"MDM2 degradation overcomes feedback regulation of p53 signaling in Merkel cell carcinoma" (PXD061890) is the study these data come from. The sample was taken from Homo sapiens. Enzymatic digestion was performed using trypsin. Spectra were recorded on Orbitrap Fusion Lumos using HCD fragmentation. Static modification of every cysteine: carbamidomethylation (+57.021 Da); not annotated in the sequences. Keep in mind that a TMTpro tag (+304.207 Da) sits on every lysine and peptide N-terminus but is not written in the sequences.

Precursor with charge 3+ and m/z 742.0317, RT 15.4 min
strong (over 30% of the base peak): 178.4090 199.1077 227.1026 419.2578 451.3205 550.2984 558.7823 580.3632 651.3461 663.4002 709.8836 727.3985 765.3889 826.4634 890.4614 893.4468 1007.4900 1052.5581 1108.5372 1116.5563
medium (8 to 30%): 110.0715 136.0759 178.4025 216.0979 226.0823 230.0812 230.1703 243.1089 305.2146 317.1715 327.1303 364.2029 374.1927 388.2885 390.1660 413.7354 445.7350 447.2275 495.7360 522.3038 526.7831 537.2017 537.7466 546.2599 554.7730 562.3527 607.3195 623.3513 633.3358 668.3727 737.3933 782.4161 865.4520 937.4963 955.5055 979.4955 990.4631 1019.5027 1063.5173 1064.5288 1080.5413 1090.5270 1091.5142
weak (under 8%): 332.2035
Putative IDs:
1. NMTNQNTPEYM[Oxidation]EK | 99%
Formula: C81[13C]14H152N20[15N]4O32S2; Mass error: -2.9 ppm; Taxon: Homo sapiens; Measured neutral mass: 2223.073 Da
Labelled peaks: Y immonium = 136.0759, int TP = 199.1077, int TN = 216.0979, int PE = 227.1026, int NQ = 243.1089, whole tag = 305.2146, y3-CH4SO++ = 332.2035, y3++ = 364.2029, int PEY = 390.1660, y4-CH4SO++ = 413.7354, b1+ = 419.2578, y4++ = 445.7350, y1+ = 451.3205, a2+ = 522.3038, y6-CH4SO++ = 526.7831, int PEYM[Oxidation] = 537.2017, b2+ = 550.2984, y6++ = 558.7823, y2-H2O+ = 562.3527, y2+ = 580.3632, a3+ = 623.3513, b3-H2O+ = 633.3358, b3+ = 651.3461, y3-CH4SO+ = 663.4002, y3+ = 727.3985, a4+ = 737.3933, b4+ = 765.3889, y4-CH4SO+ = 826.4634, a5+ = 865.4520, y4+ = 890.4614, b5+ = 893.4468, y5-CH4SO+ = 955.5055, a6+ = 979.4955, b6-NH3+ = 990.4631, b6+ = 1007.4900, y5+ = 1019.5027, y6-CH4SO+ = 1052.5581, a7+ = 1080.5413, b7-H2O+ = 1090.5270, b7-NH3+ = 1091.5142, b7+ = 1108.5372, y6+ = 1116.5563